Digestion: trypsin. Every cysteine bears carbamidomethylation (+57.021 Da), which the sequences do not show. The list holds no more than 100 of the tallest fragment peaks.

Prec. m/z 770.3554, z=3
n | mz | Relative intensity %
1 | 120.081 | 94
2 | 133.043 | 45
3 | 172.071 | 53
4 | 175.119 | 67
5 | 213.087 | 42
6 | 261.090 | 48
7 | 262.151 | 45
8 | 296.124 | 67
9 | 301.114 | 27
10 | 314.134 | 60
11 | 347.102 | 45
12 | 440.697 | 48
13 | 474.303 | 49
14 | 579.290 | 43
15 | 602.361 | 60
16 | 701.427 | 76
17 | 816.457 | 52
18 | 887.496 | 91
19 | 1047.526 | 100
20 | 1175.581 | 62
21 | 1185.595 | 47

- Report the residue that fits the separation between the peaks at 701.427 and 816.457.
  Subtraction gives 115.030, which matches the residue mass of aspartate (D) (115.027).

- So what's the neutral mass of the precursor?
  That works out to 2308.044 Da: (m/z − 1.00728) × 3.

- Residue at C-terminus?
  Arginine (R)

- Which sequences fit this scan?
  MENGEFPDTIQCADVQLVSR
Assignment confidence: high, 99%

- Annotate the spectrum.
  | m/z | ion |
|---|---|
| 120.081 | immonium F |
| 133.043 | immonium C(cam) |
| 172.071 | int(NG) |
| 175.119 | y1 |
| 213.087 | int(PD) |
| 261.090 | b2 |
| 262.151 | y2 |
| 296.124 | int(PDT-H2O) |
| 301.114 | int(ENG) |
| 314.134 | int(PDT) |
| 347.102 | int(CAD) |
| 474.303 | y4 |
| 579.290 | y10-H2O^2 |
| 602.361 | y5 |
| 701.427 | y6 |
| 816.457 | y7 |
| 887.496 | y8 |
| 1047.526 | y9 |
| 1175.581 | y10 |

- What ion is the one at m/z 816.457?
  Assignment for m/z 816.457: y7, i.e. the last 7 residues (DVQLVSR), charge 1+.

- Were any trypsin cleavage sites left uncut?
  It has none.